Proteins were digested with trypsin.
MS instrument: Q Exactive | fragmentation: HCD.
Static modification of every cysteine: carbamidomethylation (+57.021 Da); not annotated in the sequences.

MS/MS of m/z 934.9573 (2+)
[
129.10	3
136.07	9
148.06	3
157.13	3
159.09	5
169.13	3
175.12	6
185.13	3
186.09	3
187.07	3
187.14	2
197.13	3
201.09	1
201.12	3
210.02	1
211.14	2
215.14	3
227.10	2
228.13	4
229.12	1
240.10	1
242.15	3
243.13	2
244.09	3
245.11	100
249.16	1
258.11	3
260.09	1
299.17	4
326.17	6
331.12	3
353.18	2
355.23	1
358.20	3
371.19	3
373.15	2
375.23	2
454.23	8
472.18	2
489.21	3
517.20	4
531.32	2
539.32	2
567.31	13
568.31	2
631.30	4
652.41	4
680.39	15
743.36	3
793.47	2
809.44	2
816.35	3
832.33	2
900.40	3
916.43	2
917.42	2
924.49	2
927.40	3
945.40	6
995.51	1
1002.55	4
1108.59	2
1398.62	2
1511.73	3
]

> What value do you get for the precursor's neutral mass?
1867.900 Da, where the mass equals 2 times (m/z − 1.00728).

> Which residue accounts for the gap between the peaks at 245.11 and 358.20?
Between the peaks lies a gap of 113.09, matching leucine or isoleucine (L/I), for which the residue mass is 113.08.

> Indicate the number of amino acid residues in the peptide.
It contains 16 residues.

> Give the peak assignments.
148.06 is y1, 245.11 is y2, 358.20 is y3, 924.49 is y8, 260.09 is b3, 331.12 is b4, 517.20 is b5, 832.33 is b7, 945.40 is b8, 1398.62 is b12, 1511.73 is b13, 227.10 is y2-H2O, 809.44 is y7-H2O, 927.40 is b8-H2O, 489.21 is a5, 169.13 is int. PV-CO, 187.07 is int. DA, 197.13 is int. PV, 201.12 is int. VE-CO, 211.14 is int. LP, 215.14 is int. EL-CO, 229.12 is int. VE, 240.10 is int. EQ-H2O, 242.15 is int. QL, 243.13 is int. EL, 258.11 is int. EQ, 326.17 is int. PVE, 353.18 is int. EQL-H2O, 355.23 is int. QLL, 371.19 is int. EQL, 373.15 is int. DAW, 454.23 is int. PVEQ, 567.31 is int. PVEQL, 680.39 is int. PVEQLL, 159.09 is imm(W)

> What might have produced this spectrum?
  GSDAWWELPVEQLLPE, 0.99

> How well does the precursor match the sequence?
Theoretical m/z 934.9569; mass error +0.4 ppm.